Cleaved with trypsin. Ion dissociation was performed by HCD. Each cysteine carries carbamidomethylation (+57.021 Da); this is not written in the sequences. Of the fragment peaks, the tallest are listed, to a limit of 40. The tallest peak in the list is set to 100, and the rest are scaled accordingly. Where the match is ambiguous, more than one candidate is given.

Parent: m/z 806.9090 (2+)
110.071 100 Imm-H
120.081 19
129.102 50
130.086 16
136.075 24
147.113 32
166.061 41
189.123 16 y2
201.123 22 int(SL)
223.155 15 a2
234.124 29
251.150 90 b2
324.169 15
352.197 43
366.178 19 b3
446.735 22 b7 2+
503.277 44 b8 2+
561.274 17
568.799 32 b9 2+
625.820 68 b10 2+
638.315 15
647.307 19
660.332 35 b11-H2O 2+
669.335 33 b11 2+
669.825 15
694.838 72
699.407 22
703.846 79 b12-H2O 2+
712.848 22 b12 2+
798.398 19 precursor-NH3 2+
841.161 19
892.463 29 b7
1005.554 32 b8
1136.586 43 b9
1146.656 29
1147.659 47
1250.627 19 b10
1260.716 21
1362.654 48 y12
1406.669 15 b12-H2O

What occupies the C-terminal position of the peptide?
That is glycine (G).

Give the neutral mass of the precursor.
1611.803 Da, obtained as 2 × (m/z − 1.00728).

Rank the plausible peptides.
IHDLREQLMNSSLG [0.99]

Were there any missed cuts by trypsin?
missed=1; after R5.

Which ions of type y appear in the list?
y2 and y12.